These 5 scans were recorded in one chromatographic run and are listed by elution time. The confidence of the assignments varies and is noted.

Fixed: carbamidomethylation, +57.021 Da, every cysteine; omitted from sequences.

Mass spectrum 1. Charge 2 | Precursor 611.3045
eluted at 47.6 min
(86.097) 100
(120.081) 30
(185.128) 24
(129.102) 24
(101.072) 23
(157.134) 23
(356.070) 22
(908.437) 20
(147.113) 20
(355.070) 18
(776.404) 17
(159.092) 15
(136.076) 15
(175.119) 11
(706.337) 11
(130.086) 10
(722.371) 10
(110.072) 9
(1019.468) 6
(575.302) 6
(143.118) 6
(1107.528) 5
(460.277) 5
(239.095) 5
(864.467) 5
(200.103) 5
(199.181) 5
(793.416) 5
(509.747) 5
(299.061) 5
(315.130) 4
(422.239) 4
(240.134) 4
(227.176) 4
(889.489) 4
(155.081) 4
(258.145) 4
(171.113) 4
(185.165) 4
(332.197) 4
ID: IAQ(deam)DAFDDVVK [low, 55%] / IAQDAFDDVVK at M+1 [low, 45%]
Deamidation and a 13C precursor both add about 1 Da.
Interpreted peaks, assuming the first:
86.097  imm(L/I)
120.081  imm(F)
129.102  y(1)-H2O
130.086  y(1)-NH3
147.113  y(1)
157.134  a(2)
185.128  b(2)
460.277  y(4)
575.302  y(5)
722.371  y(6)
793.416  y(7)
908.437  y(8)
1019.468  y(9)-H2O

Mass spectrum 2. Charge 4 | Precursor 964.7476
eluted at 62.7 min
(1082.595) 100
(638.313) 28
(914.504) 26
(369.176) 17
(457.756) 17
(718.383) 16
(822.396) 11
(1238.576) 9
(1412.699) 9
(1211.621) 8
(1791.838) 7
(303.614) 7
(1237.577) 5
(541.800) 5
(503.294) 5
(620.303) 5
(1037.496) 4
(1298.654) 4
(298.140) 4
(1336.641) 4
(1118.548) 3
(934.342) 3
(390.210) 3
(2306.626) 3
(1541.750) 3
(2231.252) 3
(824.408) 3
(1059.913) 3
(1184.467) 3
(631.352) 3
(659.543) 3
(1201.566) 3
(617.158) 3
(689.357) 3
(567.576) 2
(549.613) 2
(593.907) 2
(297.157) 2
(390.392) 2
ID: RVEIQMPKPAEAPTAPSPAQTLENSEPAPVSQLQSR at M+1 [high, 90%]
Monoisotopic mass: 3853.9633 Da
Interpreted peaks:
297.157  internal PAQ
298.140  internal PAE
369.176  internal PAEA
390.210  y(3)
457.756  y(8)^2
503.294  y(4)
541.800  y(10)^2
631.352  y(5)
718.383  y(6)
914.504  y(8)
1082.595  y(10)
1118.548  y(21)^2
1211.621  y(11)
1298.654  y(12)
1412.699  y(13)
1541.750  y(14)

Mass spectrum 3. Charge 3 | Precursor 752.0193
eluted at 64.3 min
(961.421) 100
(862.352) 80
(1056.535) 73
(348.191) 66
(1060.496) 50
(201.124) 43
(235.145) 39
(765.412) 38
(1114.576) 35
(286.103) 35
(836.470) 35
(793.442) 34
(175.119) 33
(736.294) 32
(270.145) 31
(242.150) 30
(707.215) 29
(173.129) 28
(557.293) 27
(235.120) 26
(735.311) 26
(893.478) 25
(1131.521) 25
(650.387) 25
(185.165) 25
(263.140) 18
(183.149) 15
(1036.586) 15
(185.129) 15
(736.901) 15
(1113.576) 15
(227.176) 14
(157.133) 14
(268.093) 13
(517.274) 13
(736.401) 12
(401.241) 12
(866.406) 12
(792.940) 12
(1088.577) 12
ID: QFYDQALQQAVVDDDANNAK at M+1 [high, 90%]
Monoisotopic mass: 2252.0346 Da
Interpreted peaks:
201.124  y(2)-NH3
517.274  y(5)
735.311  b(6)-H2O
736.294  b(6)-NH3
862.352  y(8)
866.406  b(7)
961.421  y(9)
1060.496  y(10)
1131.521  y(11)

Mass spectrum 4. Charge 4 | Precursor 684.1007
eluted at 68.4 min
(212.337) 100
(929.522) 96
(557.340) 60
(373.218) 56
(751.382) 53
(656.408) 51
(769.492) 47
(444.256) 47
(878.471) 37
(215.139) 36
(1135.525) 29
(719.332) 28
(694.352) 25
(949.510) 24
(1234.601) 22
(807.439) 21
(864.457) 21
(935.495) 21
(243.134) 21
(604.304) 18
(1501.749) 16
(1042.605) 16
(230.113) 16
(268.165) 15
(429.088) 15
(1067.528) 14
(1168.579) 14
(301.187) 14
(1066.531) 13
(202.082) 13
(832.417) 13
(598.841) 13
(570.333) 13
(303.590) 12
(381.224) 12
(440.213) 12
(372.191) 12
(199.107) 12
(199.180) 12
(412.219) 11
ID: EIFISNITQANPGIVTCLENHPHK at M+1 [low, 55%]
Interpreted peaks:
215.139  a(2)
243.134  b(2)
268.165  internal PGI
372.191  b(3)-H2O
381.224  y(3)
751.382  y(13)^2
1135.525  y(9)
1234.601  y(10)
1501.749  y(13)

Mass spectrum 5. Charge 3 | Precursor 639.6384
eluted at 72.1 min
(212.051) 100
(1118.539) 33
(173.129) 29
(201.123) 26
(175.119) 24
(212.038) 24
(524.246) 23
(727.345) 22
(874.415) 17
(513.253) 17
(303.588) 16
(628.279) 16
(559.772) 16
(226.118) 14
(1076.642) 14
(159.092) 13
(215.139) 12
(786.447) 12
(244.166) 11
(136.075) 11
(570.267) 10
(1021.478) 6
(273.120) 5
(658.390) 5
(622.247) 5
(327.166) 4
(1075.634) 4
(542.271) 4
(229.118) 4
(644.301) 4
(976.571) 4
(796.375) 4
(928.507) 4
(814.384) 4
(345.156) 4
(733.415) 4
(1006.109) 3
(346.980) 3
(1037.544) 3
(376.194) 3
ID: IDPQTGWPFFVDHNSR at M+1 [low, 60%] / IDPQ(deam)TGWPFFVDHNSR [very low, 30%]
Deamidation and a 13C precursor both add about 1 Da.
Interpreted peaks, assuming the first:
159.092  imm(W)
175.119  y(1)
201.123  a(2)
229.118  b(2)
327.166  internal PQT
345.156  internal TGW
376.194  y(3)
513.253  y(4)
559.772  y(9)^2
570.267  internal PQTGW
628.279  y(5)
644.301  y(10)-NH3^2
727.345  y(6)
874.415  y(7)
1021.478  y(8)
1118.539  y(9)

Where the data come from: The sample analysed here came from Homo sapiens. Sample details: strain: primary adipose-derived stem cells; medium: StemPro E8 serum- and albumin-free medium; time: 24 h preconditioning; method: nanoUPLC C18 reversed phase, Q Exactive Plus, positive mode, label-free. Proteins were digested with trypsin. The technique used to fragment the peptides was HCD.